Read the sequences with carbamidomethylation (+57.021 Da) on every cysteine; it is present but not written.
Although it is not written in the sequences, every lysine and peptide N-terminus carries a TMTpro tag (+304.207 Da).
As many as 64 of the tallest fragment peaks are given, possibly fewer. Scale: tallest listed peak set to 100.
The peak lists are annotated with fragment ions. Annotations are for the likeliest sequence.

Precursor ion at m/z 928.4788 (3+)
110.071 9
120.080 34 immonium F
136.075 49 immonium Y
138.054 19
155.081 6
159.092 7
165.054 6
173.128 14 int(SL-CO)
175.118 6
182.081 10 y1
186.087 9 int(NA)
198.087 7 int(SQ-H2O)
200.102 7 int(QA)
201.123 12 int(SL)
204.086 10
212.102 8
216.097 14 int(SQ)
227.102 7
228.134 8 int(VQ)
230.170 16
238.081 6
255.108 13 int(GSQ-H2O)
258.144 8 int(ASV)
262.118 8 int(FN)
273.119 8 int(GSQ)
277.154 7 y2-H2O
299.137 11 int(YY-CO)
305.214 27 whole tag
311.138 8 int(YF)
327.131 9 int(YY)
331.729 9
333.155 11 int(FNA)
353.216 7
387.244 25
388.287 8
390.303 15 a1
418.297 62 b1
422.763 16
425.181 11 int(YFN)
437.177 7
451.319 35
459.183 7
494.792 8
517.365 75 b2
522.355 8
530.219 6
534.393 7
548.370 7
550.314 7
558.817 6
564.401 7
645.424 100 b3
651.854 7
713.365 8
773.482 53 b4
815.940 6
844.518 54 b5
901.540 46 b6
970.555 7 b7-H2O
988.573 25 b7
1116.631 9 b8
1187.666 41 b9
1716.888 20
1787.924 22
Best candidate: LVQQAGSQADASVALYYFNASLY
How sure: good, 90%
PTMs: only the fixed ones
Formula: C121[13C]7H192N28[15N]2O39
Theoretical neutral mass: 2782.4139 Da
Explained intensity: 70%
Species: Mus musculus
Cleavage: one end was not made by the enzyme
Residues whose order the peaks leave open: D10-L22

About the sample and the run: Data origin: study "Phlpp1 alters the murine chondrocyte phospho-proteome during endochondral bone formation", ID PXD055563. Sample organism: Mus musculus. Conditions of this sample: material: chondrocytes; extract: total protein (unenriched); fraction: 11. Protein cleavage by trypsin. MS/MS acquired on Orbitrap Fusion Lumos.